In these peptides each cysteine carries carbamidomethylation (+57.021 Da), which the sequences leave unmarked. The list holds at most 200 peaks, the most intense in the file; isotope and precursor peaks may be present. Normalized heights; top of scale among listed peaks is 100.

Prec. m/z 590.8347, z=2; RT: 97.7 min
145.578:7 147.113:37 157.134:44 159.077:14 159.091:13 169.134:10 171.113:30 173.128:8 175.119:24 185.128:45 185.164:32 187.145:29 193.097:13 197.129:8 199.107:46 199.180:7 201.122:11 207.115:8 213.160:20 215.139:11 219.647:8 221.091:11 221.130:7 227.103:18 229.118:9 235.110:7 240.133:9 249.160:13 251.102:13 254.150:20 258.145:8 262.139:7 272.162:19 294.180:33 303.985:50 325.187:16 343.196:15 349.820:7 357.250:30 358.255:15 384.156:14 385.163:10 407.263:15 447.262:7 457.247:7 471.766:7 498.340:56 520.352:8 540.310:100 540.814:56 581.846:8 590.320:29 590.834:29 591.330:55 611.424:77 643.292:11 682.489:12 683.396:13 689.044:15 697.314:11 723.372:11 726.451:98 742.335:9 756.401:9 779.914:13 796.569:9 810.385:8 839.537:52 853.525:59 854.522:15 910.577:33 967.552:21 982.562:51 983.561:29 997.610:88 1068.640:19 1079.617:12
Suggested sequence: TPEGLYLLFK (99%)
Theoretical neutral mass: 1179.6540 Da | Cleavages seen: 7 of 9 | Species: Bos taurus | Measured neutral mass: 1179.655 Da
Explained peaks: 540.310: y(9)++, 853.525: y(7), 540.814: y(9)++ iso1, 982.562: y(8), 199.107: b(2), 147.113: y(1), 294.180: y(2), 171.113: a(2), 590.834: parent++, 983.561: y(8) iso1, 854.522: y(7) iso1, 407.263: y(3), 1079.617: y(9), 756.401: b(7)-H2O, 520.352: y(4), 447.262: int. GLYL
Further peaks fit a co-eluting peptide: LASALDLPLLR (2+), giving 175.119: y(1), 185.128: b(2), 272.162: b(3), 343.196: b(4), 498.340: y(4), 611.424: y(5), 726.451: y(6), 839.537: y(7), 910.577: y(8), 997.610: y(9), 1068.640: y(10)

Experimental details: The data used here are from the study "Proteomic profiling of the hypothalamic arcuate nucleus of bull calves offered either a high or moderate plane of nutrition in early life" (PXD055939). The sample material stems from Bos taurus. The sample: material: hypothalamic arcuate nucleus. Enzymatic digestion was performed using trypsin. Fragment spectra were generated by HCD and measured on Q Exactive HF.